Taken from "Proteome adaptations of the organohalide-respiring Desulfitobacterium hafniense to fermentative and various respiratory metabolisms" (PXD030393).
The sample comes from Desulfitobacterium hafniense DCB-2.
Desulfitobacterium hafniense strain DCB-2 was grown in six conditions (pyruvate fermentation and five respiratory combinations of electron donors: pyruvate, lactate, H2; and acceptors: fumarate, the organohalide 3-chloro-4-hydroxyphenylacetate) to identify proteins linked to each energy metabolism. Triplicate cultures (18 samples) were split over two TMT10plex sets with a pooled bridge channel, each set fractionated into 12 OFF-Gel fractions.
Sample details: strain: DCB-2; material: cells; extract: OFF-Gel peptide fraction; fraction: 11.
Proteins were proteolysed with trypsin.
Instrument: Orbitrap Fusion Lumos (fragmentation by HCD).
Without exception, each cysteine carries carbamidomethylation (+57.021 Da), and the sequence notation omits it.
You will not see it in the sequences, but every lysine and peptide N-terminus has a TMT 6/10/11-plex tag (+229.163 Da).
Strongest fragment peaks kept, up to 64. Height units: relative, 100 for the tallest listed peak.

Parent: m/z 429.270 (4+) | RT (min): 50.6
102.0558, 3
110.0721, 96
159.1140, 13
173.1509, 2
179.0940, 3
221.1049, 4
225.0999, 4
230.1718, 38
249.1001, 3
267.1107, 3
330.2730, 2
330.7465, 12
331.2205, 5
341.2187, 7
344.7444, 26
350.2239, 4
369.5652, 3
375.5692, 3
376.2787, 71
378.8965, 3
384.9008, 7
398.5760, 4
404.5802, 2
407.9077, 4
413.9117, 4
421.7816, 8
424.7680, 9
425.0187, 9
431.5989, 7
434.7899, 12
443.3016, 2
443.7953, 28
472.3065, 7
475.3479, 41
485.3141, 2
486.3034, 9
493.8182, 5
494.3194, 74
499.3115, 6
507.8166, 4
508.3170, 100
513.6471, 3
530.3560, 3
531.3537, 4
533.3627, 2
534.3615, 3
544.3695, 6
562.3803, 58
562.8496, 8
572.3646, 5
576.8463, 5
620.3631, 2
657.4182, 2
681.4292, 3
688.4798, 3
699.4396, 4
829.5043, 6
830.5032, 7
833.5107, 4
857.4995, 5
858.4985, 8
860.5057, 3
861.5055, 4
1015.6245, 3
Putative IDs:
* TKPTQ(deam)HSVK - high
Calculated mass: 1713.0394 Da
Bond coverage: 7 of 8
Organism: Desulfitobacterium hafniense
Order taken from the database: P3-T4
Peak annotations: immonium H at 110.0721, internal HS at 225.0999, cleaved tag at 230.1718, internal Q(deam)H at 267.1107, b1 at 331.2205, y4-H2O 2+ at 341.2187, b2 2+ at 344.7444, y4 2+ at 350.2239, y1 at 376.2787, b6 3+ at 384.9008, b7 3+ at 413.9117, prec-H2O 4+ at 424.7680, prec-H2O 4+ iso1 at 425.0187, b4-H2O 2+ at 434.7899, b4 2+ at 443.7953, y2 at 475.3479, b5-H2O 2+ at 499.3115, b5 2+ at 508.3170, y3-H2O at 544.3695, y3 at 562.3803, b6 2+ at 576.8463, b7 2+ at 620.3631, y4-H2O at 681.4292, b2 at 688.4798, y4 at 699.4396, b5 at 1015.6245